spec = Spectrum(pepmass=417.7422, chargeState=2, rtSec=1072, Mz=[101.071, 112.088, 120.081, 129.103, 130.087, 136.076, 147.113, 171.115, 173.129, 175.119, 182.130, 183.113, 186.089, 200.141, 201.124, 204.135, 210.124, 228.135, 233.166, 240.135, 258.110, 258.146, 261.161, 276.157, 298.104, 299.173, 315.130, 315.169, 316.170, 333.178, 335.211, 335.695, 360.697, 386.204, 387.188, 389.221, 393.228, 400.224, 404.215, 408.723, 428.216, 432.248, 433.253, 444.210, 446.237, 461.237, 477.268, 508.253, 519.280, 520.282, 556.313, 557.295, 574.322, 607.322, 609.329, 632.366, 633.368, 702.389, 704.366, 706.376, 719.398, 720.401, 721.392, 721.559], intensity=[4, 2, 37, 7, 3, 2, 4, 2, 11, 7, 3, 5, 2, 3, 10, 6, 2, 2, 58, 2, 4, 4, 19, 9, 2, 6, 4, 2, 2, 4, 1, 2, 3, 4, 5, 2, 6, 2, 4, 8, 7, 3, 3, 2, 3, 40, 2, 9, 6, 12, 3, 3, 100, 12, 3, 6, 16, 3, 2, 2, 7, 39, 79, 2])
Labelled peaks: 101.071 -> imm(Q); 120.081 -> imm(F); 129.103 -> y1-H2O; 130.087 -> y1-NH3; 147.113 -> y1; 171.115 -> int. LG; 186.089 -> int. GQ; 233.166 -> a2; 258.110 -> int. QE; 258.146 -> y2-H2O; 261.161 -> b2; 276.157 -> y2; 299.173 -> int. LGQ; 315.130 -> int. GQE; 386.204 -> y3-H2O; 387.188 -> y3-NH3; 404.215 -> y3; 428.216 -> int. LGQE; 444.210 -> y4-NH3; 461.237 -> y4; 556.313 -> y5-H2O; 557.295 -> y5-NH3; 574.322 -> y5; 704.366 -> y6-NH3; 721.392 -> y6
Candidate peptides:
#1 IFLGQEK (very high, 99%)
PTMs: none; Elemental formula: C39H63N9O11; Calculated monoisotopic mass: 833.4647 Da; Mass error: +6.2 ppm; Intensity explained: 65%; Bond coverage: 6 of 6; Source protein: Alanine--tRNA ligase (alaS, P61700); Location: 49-55; Protein's organism: Nitratidesulfovibrio vulgaris; Neutral mass: 833.470 Da
Probably co-isolated: ISLSVEGK (2+), giving 201.124 -> b2; 204.135 -> y2; 333.178 -> y3; 432.248 -> y4; 519.280 -> y5; 632.366 -> y6; 719.398 -> y7

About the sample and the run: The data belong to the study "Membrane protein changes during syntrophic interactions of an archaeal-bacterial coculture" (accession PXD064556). Species listed for the study: Nitratidesulfovibrio vulgaris str. Hildenborough and Methanococcus maripaludis S2. Protein cleavage by trypsin. For these measurements the instrument was Orbitrap Exploris 480 and fragmentation was done by HCD.